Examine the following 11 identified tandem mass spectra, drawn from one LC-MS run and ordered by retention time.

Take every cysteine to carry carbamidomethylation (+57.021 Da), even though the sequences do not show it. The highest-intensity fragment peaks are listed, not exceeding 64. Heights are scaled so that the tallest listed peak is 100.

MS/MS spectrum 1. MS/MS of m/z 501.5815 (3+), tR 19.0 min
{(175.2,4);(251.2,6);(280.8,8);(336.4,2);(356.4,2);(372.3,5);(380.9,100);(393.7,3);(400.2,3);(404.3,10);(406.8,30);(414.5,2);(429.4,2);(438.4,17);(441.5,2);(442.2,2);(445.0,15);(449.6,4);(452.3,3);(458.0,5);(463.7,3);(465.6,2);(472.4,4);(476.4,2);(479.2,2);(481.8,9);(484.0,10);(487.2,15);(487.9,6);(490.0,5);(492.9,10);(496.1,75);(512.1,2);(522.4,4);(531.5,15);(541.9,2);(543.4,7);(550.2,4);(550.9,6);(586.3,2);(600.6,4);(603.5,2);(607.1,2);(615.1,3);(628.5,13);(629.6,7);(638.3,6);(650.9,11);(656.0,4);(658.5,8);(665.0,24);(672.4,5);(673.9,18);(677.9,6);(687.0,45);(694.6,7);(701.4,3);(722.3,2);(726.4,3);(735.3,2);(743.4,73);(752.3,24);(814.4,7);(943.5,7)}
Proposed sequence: LGDRGEDAERGTAR (99%)
Modified residues: none
Marked peaks: {"175.2": "y(1)+", "380.9": "y(7)++", "404.3": "y(4)+", "406.8": "y(11)+++", "438.4": "y(8)++", "442.2": "b(4)+", "445.0": "y(12)+++", "472.4": "b(9)++", "531.5": "y(10)++", "543.4": "y(5)-NH3+", "628.5": "b(6)+", "665.0": "b(13)++", "672.4": "y(6)-NH3+", "726.4": "b(7)-NH3+", "743.4": "b(7)+", "814.4": "b(8)+", "943.5": "b(9)+"}

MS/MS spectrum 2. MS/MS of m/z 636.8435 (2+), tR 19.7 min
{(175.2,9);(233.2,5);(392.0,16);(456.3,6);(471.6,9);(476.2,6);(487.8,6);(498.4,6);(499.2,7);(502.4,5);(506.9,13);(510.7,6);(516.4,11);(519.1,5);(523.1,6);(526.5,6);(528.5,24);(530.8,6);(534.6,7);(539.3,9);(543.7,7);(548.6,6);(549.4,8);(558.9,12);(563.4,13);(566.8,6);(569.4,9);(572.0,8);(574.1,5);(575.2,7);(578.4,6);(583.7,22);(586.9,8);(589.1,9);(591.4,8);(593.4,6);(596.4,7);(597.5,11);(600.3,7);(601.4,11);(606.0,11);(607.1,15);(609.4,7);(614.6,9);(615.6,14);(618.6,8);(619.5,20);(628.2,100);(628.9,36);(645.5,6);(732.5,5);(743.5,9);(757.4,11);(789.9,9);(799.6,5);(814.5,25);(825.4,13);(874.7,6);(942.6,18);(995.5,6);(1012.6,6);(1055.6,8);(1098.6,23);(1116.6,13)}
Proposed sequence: FLTEHEGKRR (99%)
Modified residues: none
Marked peaks: {"175.2": "y(1)+", "233.2": "a(2)+", "392.0": "y(6)++", "456.3": "y(7)++", "498.4": "y(4)-H2O+", "506.9": "y(8)++", "516.4": "y(4)+", "563.4": "y(9)++", "628.2": "precursor-H2O++", "645.5": "y(5)+", "757.4": "b(6)+", "814.5": "b(7)+", "942.6": "b(8)+", "995.5": "y(8)-NH3+", "1012.6": "y(8)+", "1098.6": "b(9)+"}

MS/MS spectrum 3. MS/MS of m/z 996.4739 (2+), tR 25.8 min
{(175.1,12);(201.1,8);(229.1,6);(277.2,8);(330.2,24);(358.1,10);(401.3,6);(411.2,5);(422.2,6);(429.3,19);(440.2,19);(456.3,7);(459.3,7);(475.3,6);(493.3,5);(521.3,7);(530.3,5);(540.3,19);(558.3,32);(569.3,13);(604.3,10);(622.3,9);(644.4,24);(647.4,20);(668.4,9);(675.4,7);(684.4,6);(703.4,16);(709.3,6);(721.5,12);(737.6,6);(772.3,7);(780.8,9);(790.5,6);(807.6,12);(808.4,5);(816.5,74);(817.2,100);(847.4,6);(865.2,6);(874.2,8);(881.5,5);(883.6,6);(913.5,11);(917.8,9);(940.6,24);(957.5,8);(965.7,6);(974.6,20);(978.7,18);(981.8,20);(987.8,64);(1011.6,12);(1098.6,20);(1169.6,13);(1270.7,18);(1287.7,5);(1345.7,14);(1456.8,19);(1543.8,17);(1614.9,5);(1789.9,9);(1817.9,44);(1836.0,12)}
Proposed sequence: SASDASGETASAGPRPFVER (99%)
Modified residues: none
Marked peaks: {"175.1": "y(1)+", "229.1": "b(3)-NH3+", "558.3": "y(10)++ or b(7)-H2O+", "644.4": "y(12)++", "647.4": "y(5)+", "709.3": "y(13)++", "737.6": "y(14)++", "780.8": "y(15)++", "807.6": "y(16)-H2O++", "816.5": "y(16)++", "874.2": "y(17)++", "883.6": "y(7)-NH3+", "917.8": "y(18)++", "940.6": "y(8)-NH3+", "957.5": "y(8)+", "987.8": "precursor-H2O++", "1011.6": "y(9)-NH3+", "1098.6": "y(10)-NH3+", "1169.6": "y(11)-NH3+", "1270.7": "y(12)-NH3+", "1287.7": "y(12)+", "1345.7": "b(15)+", "1456.8": "y(14)-NH3+", "1543.8": "y(15)-NH3+", "1614.9": "y(16)-NH3+", "1789.9": "a(19)+", "1817.9": "b(19)+"}

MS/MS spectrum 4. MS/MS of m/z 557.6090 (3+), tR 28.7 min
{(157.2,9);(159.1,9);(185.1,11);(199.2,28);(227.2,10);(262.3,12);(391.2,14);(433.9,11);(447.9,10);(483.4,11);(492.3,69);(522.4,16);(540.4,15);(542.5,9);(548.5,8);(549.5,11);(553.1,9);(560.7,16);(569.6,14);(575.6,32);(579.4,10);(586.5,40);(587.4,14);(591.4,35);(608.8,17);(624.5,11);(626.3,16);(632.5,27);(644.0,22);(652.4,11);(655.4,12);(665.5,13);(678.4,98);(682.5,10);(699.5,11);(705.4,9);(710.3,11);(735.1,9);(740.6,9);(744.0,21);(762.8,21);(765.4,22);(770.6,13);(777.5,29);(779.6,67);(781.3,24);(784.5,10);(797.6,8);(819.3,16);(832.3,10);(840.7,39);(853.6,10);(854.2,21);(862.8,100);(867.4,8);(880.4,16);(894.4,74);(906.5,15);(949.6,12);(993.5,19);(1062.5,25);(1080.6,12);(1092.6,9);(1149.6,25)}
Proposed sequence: IAEAHGWEVSVTESR (99%)
Modified residues: none
Marked peaks: {"157.2": "a(2)+ or y(1)-H2O+", "159.1": "imm. W", "185.1": "b(2)+", "262.3": "y(2)+", "391.2": "y(3)+", "447.9": "b(8)++", "492.3": "y(4)+", "522.4": "b(5)+", "575.6": "y(10)++", "579.4": "b(6)+", "591.4": "y(5)+", "644.0": "y(11)++", "678.4": "y(6)+", "705.4": "b(13)++", "744.0": "y(13)++", "765.4": "b(7)+", "777.5": "y(7)+", "779.6": "y(14)++", "894.4": "b(8)+", "906.5": "y(8)+", "993.5": "b(9)+", "1080.6": "b(10)+", "1092.6": "y(9)+", "1149.6": "y(10)+"}

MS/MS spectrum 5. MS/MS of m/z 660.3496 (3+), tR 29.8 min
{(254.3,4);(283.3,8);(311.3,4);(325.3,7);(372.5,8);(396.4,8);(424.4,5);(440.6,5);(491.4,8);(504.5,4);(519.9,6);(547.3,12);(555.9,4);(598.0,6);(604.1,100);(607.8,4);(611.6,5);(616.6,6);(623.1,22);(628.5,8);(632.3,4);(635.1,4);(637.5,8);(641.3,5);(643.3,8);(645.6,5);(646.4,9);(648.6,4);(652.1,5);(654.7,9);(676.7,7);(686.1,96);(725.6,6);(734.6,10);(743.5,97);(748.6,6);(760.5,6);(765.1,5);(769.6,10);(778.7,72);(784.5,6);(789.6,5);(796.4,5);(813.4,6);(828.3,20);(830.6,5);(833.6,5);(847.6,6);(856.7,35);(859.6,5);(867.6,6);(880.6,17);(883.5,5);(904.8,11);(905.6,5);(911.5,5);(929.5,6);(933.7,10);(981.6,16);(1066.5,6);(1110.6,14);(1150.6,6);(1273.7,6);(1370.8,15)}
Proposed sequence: LGPGVANPYETHPVTLASR (99%)
Modified residues: none
Marked peaks: {"325.3": "b(4)+", "372.5": "y(7)++", "424.4": "b(5)+", "547.3": "y(5)+", "555.9": "y(10)++", "604.1": "y(17)+++", "623.1": "y(18)+++", "637.5": "y(11)++", "646.4": "y(6)+", "654.7": "precursor-H2O+++", "686.1": "y(12)++", "743.5": "y(7)+", "769.6": "y(14)-H2O++", "778.7": "y(14)++", "828.3": "y(15)++", "856.7": "y(16)++", "859.6": "b(17)++", "880.6": "y(8)+", "904.8": "y(17)++", "933.7": "y(18)++", "981.6": "y(9)+", "1110.6": "y(10)+", "1273.7": "y(11)+", "1370.8": "y(12)+"}

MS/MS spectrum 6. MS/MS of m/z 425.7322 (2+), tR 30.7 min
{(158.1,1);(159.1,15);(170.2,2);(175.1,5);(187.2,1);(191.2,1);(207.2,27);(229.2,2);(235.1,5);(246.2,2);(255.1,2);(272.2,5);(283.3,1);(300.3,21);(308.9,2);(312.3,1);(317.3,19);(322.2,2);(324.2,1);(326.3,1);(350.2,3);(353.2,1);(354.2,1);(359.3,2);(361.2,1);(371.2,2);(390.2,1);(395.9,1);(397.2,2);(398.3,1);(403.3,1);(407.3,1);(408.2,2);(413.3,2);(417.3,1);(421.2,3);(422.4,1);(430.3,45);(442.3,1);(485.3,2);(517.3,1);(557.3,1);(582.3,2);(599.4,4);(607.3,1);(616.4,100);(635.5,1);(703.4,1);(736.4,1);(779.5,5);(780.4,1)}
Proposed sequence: AYWLAAR (99%)
Modified residues: none
Marked peaks: {"159.1": "imm. W", "175.1": "y(1)+", "207.2": "a(2)+", "235.1": "b(2)+", "246.2": "y(2)+", "300.3": "y(3)-NH3+ or y(5)-NH3++", "317.3": "y(3)+", "421.2": "b(3)+", "430.3": "y(4)+", "599.4": "y(5)-NH3+", "616.4": "y(5)+", "779.5": "y(6)+", "780.4": "y(6)+ M+1"}

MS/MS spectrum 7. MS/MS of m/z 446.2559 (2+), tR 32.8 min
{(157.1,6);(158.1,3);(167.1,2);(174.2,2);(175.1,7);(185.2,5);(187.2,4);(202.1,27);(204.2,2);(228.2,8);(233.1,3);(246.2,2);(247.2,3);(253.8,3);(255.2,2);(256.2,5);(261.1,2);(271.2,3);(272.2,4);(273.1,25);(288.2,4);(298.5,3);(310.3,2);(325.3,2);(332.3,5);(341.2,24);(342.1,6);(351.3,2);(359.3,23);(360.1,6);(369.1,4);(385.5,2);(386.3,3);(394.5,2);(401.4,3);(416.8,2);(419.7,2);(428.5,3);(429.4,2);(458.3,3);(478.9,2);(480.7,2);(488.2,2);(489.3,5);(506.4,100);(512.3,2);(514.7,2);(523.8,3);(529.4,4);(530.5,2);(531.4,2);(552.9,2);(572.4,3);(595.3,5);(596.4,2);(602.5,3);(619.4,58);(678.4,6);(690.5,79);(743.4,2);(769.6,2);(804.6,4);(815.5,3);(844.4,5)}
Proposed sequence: SNALFALR (99%)
Modified residues: none
Marked peaks: {"174.2": "a(2)+", "175.1": "y(1)+", "185.2": "b(2)-NH3+", "202.1": "b(2)+", "255.2": "b(3)-H2O+", "256.2": "b(3)-NH3+", "271.2": "y(2)-NH3+", "273.1": "b(3)+", "288.2": "y(2)+", "341.2": "y(3)-H2O+", "359.3": "y(3)+", "360.1": "y(3)+ M+1", "369.1": "b(4)-NH3+", "386.3": "b(4)+", "489.3": "y(4)-NH3+", "506.4": "y(4)+", "619.4": "y(5)+", "690.5": "y(6)+", "804.6": "y(7)+"}

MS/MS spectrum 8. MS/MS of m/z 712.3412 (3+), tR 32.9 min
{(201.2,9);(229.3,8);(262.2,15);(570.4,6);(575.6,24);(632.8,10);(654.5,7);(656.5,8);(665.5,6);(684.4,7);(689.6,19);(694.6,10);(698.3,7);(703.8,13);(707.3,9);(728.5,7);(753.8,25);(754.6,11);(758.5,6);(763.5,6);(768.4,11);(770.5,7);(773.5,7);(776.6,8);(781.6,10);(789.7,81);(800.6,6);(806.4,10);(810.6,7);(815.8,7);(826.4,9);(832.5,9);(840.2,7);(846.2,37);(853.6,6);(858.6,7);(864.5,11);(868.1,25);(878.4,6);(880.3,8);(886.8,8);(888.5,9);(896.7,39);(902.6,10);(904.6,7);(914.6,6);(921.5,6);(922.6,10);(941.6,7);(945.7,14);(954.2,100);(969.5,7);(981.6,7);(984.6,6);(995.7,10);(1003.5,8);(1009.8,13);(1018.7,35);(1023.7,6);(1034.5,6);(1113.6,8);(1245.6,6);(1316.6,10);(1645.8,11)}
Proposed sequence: VEDTLAEIDERLGTESDSR (99%)
Modified residues: none
Marked peaks: {"201.2": "a(2)+", "229.3": "b(2)+", "262.2": "y(2)+", "575.6": "y(10)++", "632.8": "y(11)++", "689.6": "y(12)++", "694.6": "y(6)+", "753.8": "y(13)++", "758.5": "b(7)+", "789.7": "y(14)++", "846.2": "y(15)++", "853.6": "b(8)-H2O+", "864.5": "y(8)+", "880.3": "b(16)++", "896.7": "y(16)++", "954.2": "y(17)++", "1003.5": "y(9)-NH3+", "1009.8": "y(18)-H2O++", "1018.7": "y(18)++"}

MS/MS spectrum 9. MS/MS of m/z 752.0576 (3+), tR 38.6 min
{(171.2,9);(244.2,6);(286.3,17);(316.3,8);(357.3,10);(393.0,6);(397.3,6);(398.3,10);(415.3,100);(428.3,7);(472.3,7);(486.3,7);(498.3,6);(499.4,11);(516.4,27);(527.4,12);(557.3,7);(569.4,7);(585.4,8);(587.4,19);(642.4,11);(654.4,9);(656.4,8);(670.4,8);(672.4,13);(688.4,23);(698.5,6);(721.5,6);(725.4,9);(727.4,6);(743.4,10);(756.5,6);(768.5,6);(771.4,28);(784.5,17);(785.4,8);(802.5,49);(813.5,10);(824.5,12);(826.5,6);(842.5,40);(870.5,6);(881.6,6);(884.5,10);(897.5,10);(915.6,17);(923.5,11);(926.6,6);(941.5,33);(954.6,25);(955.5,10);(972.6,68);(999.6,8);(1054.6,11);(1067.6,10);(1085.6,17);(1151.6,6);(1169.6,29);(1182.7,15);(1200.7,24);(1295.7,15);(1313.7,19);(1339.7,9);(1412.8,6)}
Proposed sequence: AVDAGLDEAVLDIGLNTATPGNK (99%)
Modified residues: none
Marked peaks: {"171.2": "b(2)+", "244.2": "y(2)-NH3+", "286.3": "b(3)+", "357.3": "b(4)+", "397.3": "y(4)-H2O+", "398.3": "y(4)-NH3+", "415.3": "y(4)+", "498.3": "y(5)-H2O+", "499.4": "a(6)+ or y(5)-NH3+", "516.4": "y(5)+", "527.4": "b(6)+", "569.4": "y(6)-H2O+", "585.4": "b(12)++", "587.4": "y(6)+", "642.4": "b(7)+", "688.4": "y(7)+", "771.4": "b(8)+", "802.5": "y(8)+", "824.5": "b(9)-H2O+", "842.5": "b(9)+", "897.5": "y(9)-H2O+", "915.6": "y(9)+", "923.5": "b(10)-H2O+", "941.5": "b(10)+", "954.6": "y(10)-H2O+", "972.6": "y(10)+", "1054.6": "b(11)+", "1085.6": "y(11)+", "1151.6": "b(12)-H2O+", "1169.6": "b(12)+", "1182.7": "y(12)-H2O+", "1200.7": "y(12)+", "1295.7": "y(13)-H2O+", "1313.7": "y(13)+", "1339.7": "b(14)+", "1412.8": "y(14)+"}

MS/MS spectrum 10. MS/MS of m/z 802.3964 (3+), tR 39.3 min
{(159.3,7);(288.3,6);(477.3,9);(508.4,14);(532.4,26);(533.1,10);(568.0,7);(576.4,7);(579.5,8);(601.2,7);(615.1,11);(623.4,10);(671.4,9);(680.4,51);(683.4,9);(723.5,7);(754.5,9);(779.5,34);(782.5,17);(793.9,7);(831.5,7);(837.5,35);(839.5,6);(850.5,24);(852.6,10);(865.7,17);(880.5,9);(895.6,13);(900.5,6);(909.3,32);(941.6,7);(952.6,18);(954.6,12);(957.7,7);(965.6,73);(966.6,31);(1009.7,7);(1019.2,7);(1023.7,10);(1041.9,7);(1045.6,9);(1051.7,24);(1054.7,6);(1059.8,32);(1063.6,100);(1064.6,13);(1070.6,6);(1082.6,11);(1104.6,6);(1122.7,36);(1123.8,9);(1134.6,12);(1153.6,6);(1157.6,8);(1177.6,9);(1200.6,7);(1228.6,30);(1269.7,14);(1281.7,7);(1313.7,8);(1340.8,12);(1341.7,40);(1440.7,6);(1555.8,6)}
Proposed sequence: SAEWDSPVREALVDAVGDVAYR (99%)
Modified residues: none
Marked peaks: {"288.3": "b(3)+", "508.4": "y(4)+", "533.1": "y(10)++", "579.5": "b(10)++", "615.1": "b(11)++", "623.4": "y(5)+", "671.4": "b(12)++", "680.4": "y(6)+", "779.5": "y(7)+", "850.5": "y(8)+", "865.7": "y(16)++", "909.3": "y(17)++", "957.7": "y(18)-H2O++", "965.6": "y(9)+", "1059.8": "y(19)++", "1157.6": "b(10)+", "1177.6": "y(11)+", "1228.6": "b(11)+", "1341.7": "b(12)+", "1440.7": "b(13)+", "1555.8": "b(14)+"}

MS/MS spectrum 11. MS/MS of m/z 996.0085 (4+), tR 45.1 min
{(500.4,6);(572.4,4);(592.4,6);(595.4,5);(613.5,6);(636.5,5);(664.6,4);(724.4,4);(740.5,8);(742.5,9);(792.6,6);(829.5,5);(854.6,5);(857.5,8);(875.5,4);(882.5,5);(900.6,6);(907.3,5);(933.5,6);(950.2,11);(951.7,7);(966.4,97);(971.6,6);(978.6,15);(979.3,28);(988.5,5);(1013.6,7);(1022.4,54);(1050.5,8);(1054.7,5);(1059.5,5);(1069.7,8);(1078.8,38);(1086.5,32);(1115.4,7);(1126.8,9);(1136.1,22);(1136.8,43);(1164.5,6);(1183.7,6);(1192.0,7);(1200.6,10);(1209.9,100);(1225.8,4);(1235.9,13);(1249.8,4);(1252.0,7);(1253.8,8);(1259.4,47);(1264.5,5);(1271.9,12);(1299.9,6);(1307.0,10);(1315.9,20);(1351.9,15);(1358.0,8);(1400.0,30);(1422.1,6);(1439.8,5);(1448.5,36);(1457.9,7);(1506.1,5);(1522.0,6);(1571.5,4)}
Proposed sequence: AVLDTIESAADPPALVFDLSGSVEELVGRGTESETIHR (90%)
Modified residues: none
Marked peaks: {"500.4": "b(5)+", "595.4": "b(6)-H2O+", "613.5": "b(6)+", "742.5": "y(6)+ or b(7)+", "792.6": "y(14)++", "829.5": "b(8)+", "882.5": "b(9)-H2O+", "900.6": "b(9)+", "950.2": "y(17)++", "971.6": "b(10)+", "978.6": "y(18)++", "1022.4": "y(19)++", "1069.7": "y(20)-H2O++", "1078.8": "y(20)++", "1086.5": "b(11)+", "1136.1": "y(21)++", "1183.7": "b(12)+", "1209.9": "y(22)++", "1259.4": "y(23)++", "1307.0": "y(24)-H2O++", "1315.9": "y(24)++", "1400.0": "y(26)++", "1448.5": "y(27)++"}

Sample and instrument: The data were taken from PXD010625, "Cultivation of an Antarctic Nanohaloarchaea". Experimental condition: run type: fraction series; organism: Candidatus Nanohaloarchaeum antarcticus with Halorubrum lacusprofundi (enrichment co-culture); material: cells (whole cell protein extract); extract: SDS-PAGE gel slice, in-gel trypsin digest; fraction: gel slice below 52 kDa. Proteins were cut into peptides with trypsin. What were the spectra measured on? Orbitrap Fusion Lumos. MS2 resolution: low (0.5 m/z tolerance).